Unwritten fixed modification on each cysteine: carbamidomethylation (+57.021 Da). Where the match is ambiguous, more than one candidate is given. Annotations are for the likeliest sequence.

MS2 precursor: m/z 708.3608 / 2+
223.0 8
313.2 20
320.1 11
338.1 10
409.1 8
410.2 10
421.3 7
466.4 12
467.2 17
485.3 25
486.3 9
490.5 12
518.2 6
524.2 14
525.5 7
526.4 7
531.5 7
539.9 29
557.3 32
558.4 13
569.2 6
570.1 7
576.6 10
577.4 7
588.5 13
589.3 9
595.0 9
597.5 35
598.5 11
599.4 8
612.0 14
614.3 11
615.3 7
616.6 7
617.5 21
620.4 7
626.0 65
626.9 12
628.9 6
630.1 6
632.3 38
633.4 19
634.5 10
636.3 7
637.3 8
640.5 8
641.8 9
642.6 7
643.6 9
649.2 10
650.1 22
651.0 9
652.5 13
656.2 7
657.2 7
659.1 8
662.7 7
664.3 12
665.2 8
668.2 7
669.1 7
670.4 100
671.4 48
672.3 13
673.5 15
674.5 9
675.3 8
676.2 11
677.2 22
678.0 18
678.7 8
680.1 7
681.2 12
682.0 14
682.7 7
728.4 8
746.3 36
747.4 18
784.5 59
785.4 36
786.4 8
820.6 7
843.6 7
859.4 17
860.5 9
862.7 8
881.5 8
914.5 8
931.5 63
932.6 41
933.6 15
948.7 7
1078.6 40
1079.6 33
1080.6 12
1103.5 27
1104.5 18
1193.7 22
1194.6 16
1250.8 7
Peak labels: 223.0 -> y2; 338.1 -> y3; 485.3 -> y4; 632.3 -> y5; 746.3 -> y6; 859.4 -> y7; 1103.5 -> y9; 680.1 -> y11 2+; 313.2 -> b3; 410.2 -> b4; 557.3 -> b5; 670.4 -> b6; 784.5 -> b7; 931.5 -> b8; 1078.6 -> b9; 1193.7 -> b10; 597.5 -> b10 2+; 1250.8 -> b11; 626.0 -> b11 2+; 320.1 -> y3-H2O; 467.2 -> y4-H2O; 614.3 -> y5-H2O; 914.5 -> b8-NH3; 486.3 -> y4 M+1; 558.4 -> b5 M+1; 633.4 -> y5 M+1; 671.4 -> b6 M+1; 747.4 -> y6 M+1; 785.4 -> b7 M+1; 860.5 -> y7 M+1; 932.6 -> b8 M+1; 1079.6 -> b9 M+1; 1104.5 -> y9 M+1; 1194.6 -> b10 M+1
Candidate peptides:
* GRVPFINFFDGF - 99%
Calculated monoisotopic mass: 1414.7034 Da
Error: +2.6 ppm
Share of listed intensity explained: 58%
Bonds covered: 10 of 11
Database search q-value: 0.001
Specificity: one end was not made by the enzyme
Residues the ladder does not order: R2-V3

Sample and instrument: Proteolytic enzyme: trypsin. Spectra were recorded on LTQ Orbitrap Elite using CID fragmentation. Low-resolution MS/MS; allow 0.5 m/z on fragment masses.